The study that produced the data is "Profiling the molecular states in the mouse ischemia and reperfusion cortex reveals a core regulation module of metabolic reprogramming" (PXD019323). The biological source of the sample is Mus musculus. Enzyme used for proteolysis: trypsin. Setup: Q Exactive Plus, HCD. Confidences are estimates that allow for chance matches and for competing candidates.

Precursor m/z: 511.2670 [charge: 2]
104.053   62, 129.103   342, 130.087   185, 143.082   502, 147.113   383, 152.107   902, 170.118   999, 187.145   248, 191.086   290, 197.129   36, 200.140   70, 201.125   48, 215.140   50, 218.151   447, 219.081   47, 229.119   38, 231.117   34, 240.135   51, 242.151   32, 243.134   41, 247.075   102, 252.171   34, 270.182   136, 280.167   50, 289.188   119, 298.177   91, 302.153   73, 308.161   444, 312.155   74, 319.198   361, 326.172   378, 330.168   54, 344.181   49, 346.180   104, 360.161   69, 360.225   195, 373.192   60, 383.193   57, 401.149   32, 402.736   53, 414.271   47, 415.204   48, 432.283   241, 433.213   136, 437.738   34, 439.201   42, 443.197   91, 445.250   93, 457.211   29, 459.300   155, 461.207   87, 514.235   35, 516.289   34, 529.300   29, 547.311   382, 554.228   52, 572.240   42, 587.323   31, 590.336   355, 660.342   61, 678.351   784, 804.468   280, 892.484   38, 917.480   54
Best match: EK[+86.0368]MDLTAK, 0.90
PTMs: hydroxyisobutyrylation on K2
Formula: C43H76N10O16S
Calculated monoisotopic mass: 1020.5161 Da
Precursor mass error: +3.2 ppm
Backbone bonds with an ion: 7 of 7
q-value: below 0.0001
From protein: Malate dehydrogenase, cytoplasmic (Mdh1, P14152)
Location: 311-318
Marked peaks:
m/z 678.351: y6
m/z 218.151: y2
m/z 147.113: y1
m/z 547.311: y5
m/z 326.172: b2-H2O
m/z 319.198: y3
m/z 129.103: y1-H2O
m/z 432.283: y4
m/z 130.087: y1-NH3
m/z 461.207: internal K[+86.0368]MD
m/z 312.155: internal DLT-H2O
m/z 200.140: y2-H2O
m/z 360.161: internal MDL
m/z 104.053: imm M
m/z 660.342: y6-H2O
m/z 330.168: internal DLT
m/z 344.181: b2
m/z 201.125: y2-NH3
m/z 414.271: y4-H2O
m/z 572.240: b4-H2O
m/z 892.484: y7
m/z 437.738: y7-H2O 2+
m/z 529.300: y5-H2O
m/z 457.211: b3-H2O